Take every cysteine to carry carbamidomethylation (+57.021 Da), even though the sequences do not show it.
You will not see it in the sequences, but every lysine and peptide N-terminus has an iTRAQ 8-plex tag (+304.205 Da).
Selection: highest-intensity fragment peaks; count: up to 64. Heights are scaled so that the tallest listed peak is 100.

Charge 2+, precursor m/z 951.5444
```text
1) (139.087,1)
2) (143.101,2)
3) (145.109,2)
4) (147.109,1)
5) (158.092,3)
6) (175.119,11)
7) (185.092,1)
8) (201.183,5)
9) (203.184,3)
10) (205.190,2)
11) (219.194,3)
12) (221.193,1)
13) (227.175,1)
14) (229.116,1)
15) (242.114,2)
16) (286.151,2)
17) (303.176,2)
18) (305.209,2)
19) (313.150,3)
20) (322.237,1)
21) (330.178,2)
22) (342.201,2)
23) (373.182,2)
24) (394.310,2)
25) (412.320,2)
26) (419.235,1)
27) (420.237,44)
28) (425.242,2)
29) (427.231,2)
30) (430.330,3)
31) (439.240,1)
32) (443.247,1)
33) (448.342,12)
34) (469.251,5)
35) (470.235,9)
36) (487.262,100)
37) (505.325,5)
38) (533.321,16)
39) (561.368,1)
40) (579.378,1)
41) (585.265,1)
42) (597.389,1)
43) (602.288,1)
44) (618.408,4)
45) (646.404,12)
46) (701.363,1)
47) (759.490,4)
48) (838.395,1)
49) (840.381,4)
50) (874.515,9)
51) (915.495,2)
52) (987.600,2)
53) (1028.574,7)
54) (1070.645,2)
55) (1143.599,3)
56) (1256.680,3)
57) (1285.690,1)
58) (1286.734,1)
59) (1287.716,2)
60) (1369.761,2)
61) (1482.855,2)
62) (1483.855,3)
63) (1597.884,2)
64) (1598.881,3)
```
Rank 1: DLLIDLTLVDPSGAR - very strong
Calculated mass: 1901.0776 Da
Precursor mass error: -1.8 ppm
Backbone bonds with an ion: 11 of 14
Species: Phaeodactylum tricornutum
Measured neutral mass: 1901.074 Da
Residues the ladder does not order: T7-L8, P11-S12, G13-A14
Peak annotations: 158.092 -> y(1)-NH3; 175.119 -> y(1); 185.092 -> int(PS); 227.175 -> int(LL); 229.116 -> int(ID); 242.114 -> int(PSG); 286.151 -> y(3)-NH3; 303.176 -> y(3); 313.150 -> int(PSGA); 342.201 -> int(LID); 373.182 -> y(4)-NH3; 420.237 -> b(1); 425.242 -> int(LVDP); 443.247 -> int(IDLT); 469.251 -> y(5)-H2O; 470.235 -> y(5)-NH3; 487.262 -> y(5); 505.325 -> a(2); 533.321 -> b(2); 585.265 -> y(6)-NH3; 602.288 -> y(6); 618.408 -> a(3); 646.404 -> b(3); 701.363 -> y(7); 759.490 -> b(4); 874.515 -> b(5); 915.495 -> y(9); 987.600 -> b(6); 1028.574 -> y(10); 1070.645 -> b(7)-H2O; 1143.599 -> y(11); 1256.680 -> y(12); 1369.761 -> y(13); 1482.855 -> y(14); 1483.855 -> y(14) 13C

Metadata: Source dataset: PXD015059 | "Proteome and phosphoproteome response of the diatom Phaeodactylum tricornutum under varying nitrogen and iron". The material is from Phaeodactylum tricornutum. Conditions of this sample: material: cells. Digested with trypsin. The mass spectrometer used for acquisition was LTQ Orbitrap Velos.